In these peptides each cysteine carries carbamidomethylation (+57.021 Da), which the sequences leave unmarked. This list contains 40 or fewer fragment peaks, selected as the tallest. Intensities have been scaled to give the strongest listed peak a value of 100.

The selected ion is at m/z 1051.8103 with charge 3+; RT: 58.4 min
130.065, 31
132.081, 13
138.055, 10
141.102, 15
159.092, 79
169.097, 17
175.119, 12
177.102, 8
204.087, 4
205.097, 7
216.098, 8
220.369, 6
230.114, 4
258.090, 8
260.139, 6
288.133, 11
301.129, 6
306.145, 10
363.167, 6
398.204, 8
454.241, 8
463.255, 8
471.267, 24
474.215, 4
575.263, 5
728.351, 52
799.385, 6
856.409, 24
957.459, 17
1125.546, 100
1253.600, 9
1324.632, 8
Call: GFTWTTGDQDTAFTNWAQPATGAPCPAQR
Confidence in the match: 90%
Other candidates: none close
Modifications: only the fixed ones | Molecular formula: C138H197N39O45S | Share of listed intensity explained: 85% | Source protein: Endosialin (CD248, A0A3Q2HA78) | Residues: 102-130 | Organism: Equus caballus | Residues whose order the peaks leave open: G1-F2, W4-W16, P19-A20, P24-C25, P26-Q28
Peak labels: 141.10 is internal PA-CO | 159.09 is immonium W | 169.10 is internal PA | 175.12 is y1 | 177.10 is a2 | 205.10 is b2 | 216.10 is internal TN | 230.11 is internal ATG | 258.09 is internal PC | 288.13 is b3-H2O | 301.13 is internal NW | 306.15 is b3 | 363.17 is internal FTN | 398.20 is internal QPAT | 454.24 is y4-NH3 | 471.27 is y4 | 474.22 is b4-H2O | 575.26 is b5-H2O | 728.35 is y6 | 799.39 is y7 | 856.41 is y8 | 957.46 is y9 | 1125.55 is y11 | 1253.60 is y12 | 1324.63 is y13

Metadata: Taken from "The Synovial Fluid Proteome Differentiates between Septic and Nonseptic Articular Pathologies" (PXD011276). Sample species: Equus caballus. The digesting enzyme was trypsin. Run on Q Exactive.